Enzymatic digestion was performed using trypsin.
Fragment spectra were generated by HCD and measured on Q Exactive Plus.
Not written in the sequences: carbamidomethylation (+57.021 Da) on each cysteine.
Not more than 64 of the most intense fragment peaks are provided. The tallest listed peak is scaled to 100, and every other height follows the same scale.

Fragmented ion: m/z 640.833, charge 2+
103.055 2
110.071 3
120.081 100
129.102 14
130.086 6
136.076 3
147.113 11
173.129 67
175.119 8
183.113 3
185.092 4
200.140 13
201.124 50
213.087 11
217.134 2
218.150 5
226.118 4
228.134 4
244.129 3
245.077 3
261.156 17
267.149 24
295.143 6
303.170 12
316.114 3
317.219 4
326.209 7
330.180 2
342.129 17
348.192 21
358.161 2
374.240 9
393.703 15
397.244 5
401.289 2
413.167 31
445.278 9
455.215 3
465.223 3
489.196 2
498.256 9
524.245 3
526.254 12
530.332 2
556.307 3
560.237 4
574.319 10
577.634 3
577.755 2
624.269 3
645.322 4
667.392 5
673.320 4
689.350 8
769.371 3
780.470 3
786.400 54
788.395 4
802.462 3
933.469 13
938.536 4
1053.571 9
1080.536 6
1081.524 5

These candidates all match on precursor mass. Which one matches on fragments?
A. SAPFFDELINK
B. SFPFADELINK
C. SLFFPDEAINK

Result: C, SLFFPDEAINK.

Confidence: very strong, 99%
Annotated peaks: 120.08 -> imm. F; 129.10 -> y1-H2O; 130.09 -> y1-NH3; 147.11 -> y1; 173.13 -> a2; 183.11 -> b2-H2O; 185.09 -> internal PD-CO; 200.14 -> internal IN-CO; 201.12 -> b2; 213.09 -> internal PD; 228.13 -> internal IN; 244.13 -> y2-NH3; 245.08 -> internal DE; 261.16 -> y2; 267.15 -> internal FF-CO; 295.14 -> internal FF; 316.11 -> internal DEA; 330.18 -> b3-H2O; 342.13 -> internal PDE; 348.19 -> b3; 374.24 -> y3; 393.70 -> y7 2+; 413.17 -> internal PDEA; 445.28 -> y4; 489.20 -> internal FPDE; 526.25 -> internal PDEAI; 556.31 -> y5-H2O; 574.32 -> y5; 689.35 -> y6; 769.37 -> y7-NH3; 786.40 -> y7; 933.47 -> y8; 1080.54 -> y9